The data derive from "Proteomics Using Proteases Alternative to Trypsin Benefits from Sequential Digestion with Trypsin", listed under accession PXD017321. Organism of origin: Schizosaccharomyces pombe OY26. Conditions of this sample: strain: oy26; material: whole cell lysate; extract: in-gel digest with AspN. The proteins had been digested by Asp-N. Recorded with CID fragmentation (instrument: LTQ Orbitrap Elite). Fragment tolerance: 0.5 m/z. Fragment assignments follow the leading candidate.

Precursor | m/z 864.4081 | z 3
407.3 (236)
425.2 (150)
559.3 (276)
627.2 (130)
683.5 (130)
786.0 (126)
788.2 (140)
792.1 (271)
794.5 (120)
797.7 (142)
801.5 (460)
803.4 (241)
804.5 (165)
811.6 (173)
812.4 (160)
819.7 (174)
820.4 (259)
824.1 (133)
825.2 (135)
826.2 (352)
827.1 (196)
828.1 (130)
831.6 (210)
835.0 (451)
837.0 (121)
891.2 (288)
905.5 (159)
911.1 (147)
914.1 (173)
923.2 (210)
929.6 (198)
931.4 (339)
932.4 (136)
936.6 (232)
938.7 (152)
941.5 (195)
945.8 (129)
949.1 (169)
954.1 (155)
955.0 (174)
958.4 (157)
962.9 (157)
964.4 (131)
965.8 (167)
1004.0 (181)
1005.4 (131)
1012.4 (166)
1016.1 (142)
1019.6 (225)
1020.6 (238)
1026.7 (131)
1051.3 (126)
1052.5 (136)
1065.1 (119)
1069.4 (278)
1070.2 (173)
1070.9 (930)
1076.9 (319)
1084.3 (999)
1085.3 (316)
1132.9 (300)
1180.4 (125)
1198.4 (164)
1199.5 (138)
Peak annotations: y4 (425.2); y6 +EE (683.5); y8 +EE (941.5); y9 +A (1012.4); y10 +G (1069.4); y11 +E (1198.4); b5 (559.3); b7 +PF (803.4); b8 +K (931.4); b16²⁺ (955.0); b17²⁺ +E (1019.6); b18²⁺ +E (1084.3); b20³⁺ +PH (801.5); b21³⁺ +T (835.0); b14²⁺ or y21³⁺ (826.2); b8 isotope (932.4); y10 isotope (1070.2); y11 isotope (1199.5)
Interpretation: DLSSRPFKYWLEGAEEEEPHTA
Confidence in the match: 99%
Explained intensity: 36%
Bonds covered: 12 of 21
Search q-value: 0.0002
Organism: Schizosaccharomyces pombe
Neutral mass: 2590.202 Da
Order not shown by the fragments: D1-R5, P6-F7, Y9-L11, P19-H20